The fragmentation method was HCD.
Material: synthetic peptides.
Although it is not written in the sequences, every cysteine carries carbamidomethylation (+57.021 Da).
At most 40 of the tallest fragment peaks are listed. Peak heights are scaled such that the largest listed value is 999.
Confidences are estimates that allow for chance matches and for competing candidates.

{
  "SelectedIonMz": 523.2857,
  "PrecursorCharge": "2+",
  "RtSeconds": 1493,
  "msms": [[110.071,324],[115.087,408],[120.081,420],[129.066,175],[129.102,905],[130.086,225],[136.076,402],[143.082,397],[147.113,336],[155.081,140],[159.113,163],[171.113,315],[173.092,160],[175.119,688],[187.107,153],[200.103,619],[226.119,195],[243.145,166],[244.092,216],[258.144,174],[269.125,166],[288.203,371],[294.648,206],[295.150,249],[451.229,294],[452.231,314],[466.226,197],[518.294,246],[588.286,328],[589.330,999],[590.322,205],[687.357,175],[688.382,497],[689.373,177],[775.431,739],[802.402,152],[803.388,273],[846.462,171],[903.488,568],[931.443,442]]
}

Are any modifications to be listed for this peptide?
No, none.

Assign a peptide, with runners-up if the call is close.
AAGASVATELR
Est. probability: 0.99
Other possibilities: none close

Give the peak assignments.
y5	589.330
y7	775.431
y1	175.119
b3	200.103
y9	903.488
a2	115.087
b2	143.082
y2	288.203
y4	518.294
int. ASV	258.144
y8	846.462

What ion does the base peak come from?
The ion observed at m/z 589.330 is y5. It represents the last 5 residues (ATELR), charge 1+.